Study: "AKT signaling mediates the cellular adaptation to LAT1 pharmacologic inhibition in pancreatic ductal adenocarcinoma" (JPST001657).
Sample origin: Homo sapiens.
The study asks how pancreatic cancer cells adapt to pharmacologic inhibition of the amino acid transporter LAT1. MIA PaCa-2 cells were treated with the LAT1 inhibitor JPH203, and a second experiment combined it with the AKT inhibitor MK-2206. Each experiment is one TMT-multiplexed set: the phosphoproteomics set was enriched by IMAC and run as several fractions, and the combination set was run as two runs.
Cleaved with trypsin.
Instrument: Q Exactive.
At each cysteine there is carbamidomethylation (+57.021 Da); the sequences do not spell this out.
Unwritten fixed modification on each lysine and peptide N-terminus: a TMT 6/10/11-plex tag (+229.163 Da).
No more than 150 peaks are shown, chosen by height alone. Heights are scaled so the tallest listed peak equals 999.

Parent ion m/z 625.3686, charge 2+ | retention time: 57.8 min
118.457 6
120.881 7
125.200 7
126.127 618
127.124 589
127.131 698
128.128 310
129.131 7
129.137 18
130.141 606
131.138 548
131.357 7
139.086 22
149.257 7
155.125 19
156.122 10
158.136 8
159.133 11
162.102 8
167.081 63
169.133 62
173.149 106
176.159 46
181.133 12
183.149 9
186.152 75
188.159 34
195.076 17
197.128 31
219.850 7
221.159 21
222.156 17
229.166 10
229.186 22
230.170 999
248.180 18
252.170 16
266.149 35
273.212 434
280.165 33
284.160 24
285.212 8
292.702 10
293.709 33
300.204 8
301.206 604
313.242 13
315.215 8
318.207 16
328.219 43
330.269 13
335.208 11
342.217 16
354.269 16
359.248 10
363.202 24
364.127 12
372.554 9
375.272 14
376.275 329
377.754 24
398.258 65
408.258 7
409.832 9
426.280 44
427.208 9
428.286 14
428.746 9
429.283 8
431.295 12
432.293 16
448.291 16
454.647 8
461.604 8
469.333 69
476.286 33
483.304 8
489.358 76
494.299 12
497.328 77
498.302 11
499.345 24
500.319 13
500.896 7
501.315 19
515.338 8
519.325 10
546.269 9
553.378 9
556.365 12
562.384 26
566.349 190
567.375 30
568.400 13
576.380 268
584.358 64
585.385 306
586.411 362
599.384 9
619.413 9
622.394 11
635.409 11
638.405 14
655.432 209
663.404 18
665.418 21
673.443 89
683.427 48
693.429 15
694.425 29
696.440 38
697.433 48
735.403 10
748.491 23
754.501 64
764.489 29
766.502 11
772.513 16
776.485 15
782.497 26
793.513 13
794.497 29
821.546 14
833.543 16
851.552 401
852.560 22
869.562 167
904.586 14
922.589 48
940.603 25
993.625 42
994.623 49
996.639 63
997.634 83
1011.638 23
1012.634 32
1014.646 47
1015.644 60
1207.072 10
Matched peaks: 376.275 [y1] | 489.358 [y2] | 586.411 [y3] | 301.206 [b1] | 398.258 [b2] | 497.328 [b3] | 359.248 [y1-NH3] | 568.400 [y3-H2O] | 655.432 [y4-H3PO4] | 735.403 [y4-H2O] | 328.219 [y4-H3PO4²⁺] | 754.501 [y5-H3PO4] | 377.754 [y5-H3PO4²⁺] | 851.552 [y6-H3PO4] | 426.280 [y6-H3PO4²⁺] | 566.349 [b4-H3PO4] | 663.404 [b5-H3PO4] | 776.485 [b6-H3PO4] | 273.212 [a1] | 469.333 [a3] | 576.380 [precursor-H3PO4²⁺] | 169.133 [int(PV-CO)] | 197.128 [int(PV)] | 364.127 [int(PVS[Phospho])] | 230.170 [cleaved tag] | 126.127 [tag reporter] | 127.124 [tag reporter] | 127.131 [tag reporter] | 128.128 [tag reporter] | 129.131 [tag reporter] | 129.137 [tag reporter] | 130.141 [tag reporter] | 131.138 [tag reporter] | 852.560 [y6-H3PO4+i]
ID: APVS[Phospho]PLK
Probability: 99%
Modifications: phosphorylation on S4; Formula: C49[13C]8H99N10[15N]2O16P; Precursor mass error: -1.8 ppm; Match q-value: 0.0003; Organism: Homo sapiens; Observed mass: 1248.723 Da; Order not shown by the fragments: none